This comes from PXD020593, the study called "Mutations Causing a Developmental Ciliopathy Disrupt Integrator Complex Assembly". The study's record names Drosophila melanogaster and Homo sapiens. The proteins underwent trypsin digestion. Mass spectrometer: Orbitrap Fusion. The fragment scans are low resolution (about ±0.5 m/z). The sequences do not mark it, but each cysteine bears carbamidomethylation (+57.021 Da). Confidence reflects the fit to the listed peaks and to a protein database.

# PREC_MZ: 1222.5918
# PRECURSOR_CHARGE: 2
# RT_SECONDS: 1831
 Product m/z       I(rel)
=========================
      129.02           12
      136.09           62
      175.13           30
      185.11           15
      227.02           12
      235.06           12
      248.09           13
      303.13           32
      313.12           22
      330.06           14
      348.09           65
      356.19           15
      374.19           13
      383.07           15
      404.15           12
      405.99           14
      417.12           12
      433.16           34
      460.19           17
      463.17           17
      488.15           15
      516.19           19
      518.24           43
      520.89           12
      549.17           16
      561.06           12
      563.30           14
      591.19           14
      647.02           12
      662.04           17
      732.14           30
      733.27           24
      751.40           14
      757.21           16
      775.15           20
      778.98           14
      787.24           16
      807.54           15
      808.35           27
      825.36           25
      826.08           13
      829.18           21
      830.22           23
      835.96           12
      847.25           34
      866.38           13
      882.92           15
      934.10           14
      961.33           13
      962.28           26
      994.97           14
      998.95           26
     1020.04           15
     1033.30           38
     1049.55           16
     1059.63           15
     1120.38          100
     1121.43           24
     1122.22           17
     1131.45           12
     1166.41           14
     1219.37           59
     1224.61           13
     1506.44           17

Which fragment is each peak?
y1 175.13, y2 303.13, y3 417.12, y6 732.14, y7 847.25, y8 962.28, y9 1033.30, y10 1120.38, y11 1219.37, y14 1506.44, b2 185.11, b3 348.09, b6 647.02, b8 775.15, y7-H2O 829.18, y7-NH3 830.22, b3-H2O 330.06, b8-H2O 757.21, a4 433.16, y4 or b5 518.24, imm. Y 136.09, y10 M+1 1121.43

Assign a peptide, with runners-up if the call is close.
LAYIGEGAYGMVVSADDTLTNQR (0.99)

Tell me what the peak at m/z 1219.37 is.
You are looking at y11 at m/z 1219.37, which corresponds to the last 11 residues (VSADDTLTNQR), charge 1+.